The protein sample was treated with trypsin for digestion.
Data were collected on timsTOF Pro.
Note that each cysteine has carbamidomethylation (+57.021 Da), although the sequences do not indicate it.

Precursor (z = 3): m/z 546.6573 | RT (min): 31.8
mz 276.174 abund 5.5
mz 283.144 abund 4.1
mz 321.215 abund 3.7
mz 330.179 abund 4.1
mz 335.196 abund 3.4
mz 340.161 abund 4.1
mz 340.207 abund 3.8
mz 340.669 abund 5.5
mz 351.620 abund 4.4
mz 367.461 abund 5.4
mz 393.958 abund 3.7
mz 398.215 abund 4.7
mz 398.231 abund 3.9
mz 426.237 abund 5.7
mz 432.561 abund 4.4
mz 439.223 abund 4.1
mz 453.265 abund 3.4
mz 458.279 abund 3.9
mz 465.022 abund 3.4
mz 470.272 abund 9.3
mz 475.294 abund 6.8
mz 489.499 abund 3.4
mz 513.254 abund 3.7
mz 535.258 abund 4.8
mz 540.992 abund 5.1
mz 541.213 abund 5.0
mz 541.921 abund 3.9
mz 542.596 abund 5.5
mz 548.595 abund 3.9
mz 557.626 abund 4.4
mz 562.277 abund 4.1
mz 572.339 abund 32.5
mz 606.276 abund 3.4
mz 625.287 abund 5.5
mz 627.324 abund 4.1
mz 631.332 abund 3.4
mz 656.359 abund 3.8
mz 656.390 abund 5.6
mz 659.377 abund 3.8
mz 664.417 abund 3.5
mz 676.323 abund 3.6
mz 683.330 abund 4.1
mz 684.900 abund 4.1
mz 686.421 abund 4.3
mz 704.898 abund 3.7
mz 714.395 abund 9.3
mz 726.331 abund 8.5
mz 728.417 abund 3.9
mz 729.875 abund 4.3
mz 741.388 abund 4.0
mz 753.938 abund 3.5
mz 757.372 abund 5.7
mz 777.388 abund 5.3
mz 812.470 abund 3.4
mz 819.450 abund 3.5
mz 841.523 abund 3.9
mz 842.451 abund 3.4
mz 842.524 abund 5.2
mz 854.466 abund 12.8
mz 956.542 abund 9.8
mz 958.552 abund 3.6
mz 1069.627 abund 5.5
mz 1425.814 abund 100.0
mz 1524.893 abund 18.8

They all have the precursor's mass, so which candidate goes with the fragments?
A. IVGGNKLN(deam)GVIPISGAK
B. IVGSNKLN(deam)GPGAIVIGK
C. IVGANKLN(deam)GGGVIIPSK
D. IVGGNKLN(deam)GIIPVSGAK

A
Looking at matched b and y ions, we get 10 for A, 3 for B, 3 for C and 8 for D.

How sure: confident
Annotation:
m/z 276.174: b(6)-H2O++
m/z 426.237: int. PISGA
m/z 470.272: y(10)-NH3++
m/z 475.294: y(5)
m/z 540.992: p-NH3+++
m/z 572.339: y(6)
m/z 656.390: y(13)++
m/z 664.417: b(7)-H2O
m/z 684.900: y(14)++
m/z 704.898: y(15)-NH3++
m/z 753.938: y(16)-H2O++
m/z 841.523: y(9)
m/z 854.466: b(9)
m/z 956.542: y(10)
m/z 1069.627: y(11)
m/z 1425.814: y(15)
m/z 1524.893: y(16)